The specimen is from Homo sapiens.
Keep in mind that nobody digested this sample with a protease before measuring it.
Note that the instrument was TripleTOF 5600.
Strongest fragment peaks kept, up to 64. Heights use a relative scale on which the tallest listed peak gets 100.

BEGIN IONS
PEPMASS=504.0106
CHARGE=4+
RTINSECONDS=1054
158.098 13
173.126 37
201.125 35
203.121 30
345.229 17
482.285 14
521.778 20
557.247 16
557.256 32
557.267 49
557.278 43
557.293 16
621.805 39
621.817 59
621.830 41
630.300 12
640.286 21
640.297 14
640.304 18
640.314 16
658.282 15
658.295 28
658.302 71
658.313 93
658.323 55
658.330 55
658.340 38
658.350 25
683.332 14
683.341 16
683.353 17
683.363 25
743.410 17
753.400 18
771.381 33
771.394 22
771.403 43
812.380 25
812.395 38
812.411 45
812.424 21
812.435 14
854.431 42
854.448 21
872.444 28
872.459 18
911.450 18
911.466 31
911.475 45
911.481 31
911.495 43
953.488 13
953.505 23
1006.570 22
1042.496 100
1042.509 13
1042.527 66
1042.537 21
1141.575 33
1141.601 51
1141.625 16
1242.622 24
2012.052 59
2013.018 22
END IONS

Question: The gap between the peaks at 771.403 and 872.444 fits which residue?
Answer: Difference 101.041, in line with threonine (T) (residue mass 101.048).

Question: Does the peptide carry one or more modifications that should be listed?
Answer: Negative.

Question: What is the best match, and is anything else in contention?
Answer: RPSTDTITVMVENSHGLR (0.99)

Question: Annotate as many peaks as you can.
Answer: [(345.23, "y3"), (482.29, "y4"), (557.27, "b5"), (621.82, "y11^2+"), (640.30, "b6-H2O"), (658.31, "b6"), (683.36, "y6"), (771.40, "b7"), (812.40, "y7"), (854.43, "b8-H2O"), (872.44, "b8"), (911.45, "b17-NH3^2+"), (911.47, "y8"), (953.51, "b9-H2O"), (1042.51, "y9"), (1141.58, "y10"), (1242.62, "y11"), (2013.02, "prec")]